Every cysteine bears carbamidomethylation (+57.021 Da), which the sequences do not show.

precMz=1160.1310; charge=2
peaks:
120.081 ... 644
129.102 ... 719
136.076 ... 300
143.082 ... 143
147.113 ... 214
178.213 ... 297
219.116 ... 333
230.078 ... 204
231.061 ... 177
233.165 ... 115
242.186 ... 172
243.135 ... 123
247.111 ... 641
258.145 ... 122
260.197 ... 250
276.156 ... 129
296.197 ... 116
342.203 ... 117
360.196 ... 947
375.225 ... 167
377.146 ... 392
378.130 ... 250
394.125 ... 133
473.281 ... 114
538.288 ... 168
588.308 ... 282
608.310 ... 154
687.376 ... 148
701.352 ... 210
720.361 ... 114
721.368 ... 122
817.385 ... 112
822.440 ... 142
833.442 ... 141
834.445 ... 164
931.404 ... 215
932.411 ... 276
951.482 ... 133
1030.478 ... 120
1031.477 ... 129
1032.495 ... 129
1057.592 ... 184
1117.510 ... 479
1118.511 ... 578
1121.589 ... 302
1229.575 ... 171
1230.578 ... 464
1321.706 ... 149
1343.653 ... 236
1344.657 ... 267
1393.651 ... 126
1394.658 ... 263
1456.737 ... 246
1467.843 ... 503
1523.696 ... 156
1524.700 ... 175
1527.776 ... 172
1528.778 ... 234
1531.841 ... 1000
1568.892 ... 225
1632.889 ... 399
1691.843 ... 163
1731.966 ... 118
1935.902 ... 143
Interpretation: M(+15.99)VLLDVTPLSLGIETLGGVM(+15.99)TK
Probability: 99%
Modified residues: oxidation on M1 and oxidation on M20; Precursor neutral mass: 2318.247 Da
Identified fragments:
1531.841: y15
360.196: b3
129.102: y1-H2O
247.111: b2
1467.843: y15-CH4SO
1632.889: y16
219.116: a2
1121.589: y11
588.308: b5
1568.892: y16-CH4SO
147.113: y1
1057.592: y11-CH4SO
608.310: y6
1321.706: y13
687.376: b6
822.440: y8
951.482: y9
258.145: int(SLG)
1731.966: y17
342.203: int(LLD)
296.197: b3-CH4SO
473.281: b4

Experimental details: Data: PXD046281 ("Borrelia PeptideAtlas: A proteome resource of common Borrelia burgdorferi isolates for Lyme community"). The origin of the sample is Borreliella burgdorferi. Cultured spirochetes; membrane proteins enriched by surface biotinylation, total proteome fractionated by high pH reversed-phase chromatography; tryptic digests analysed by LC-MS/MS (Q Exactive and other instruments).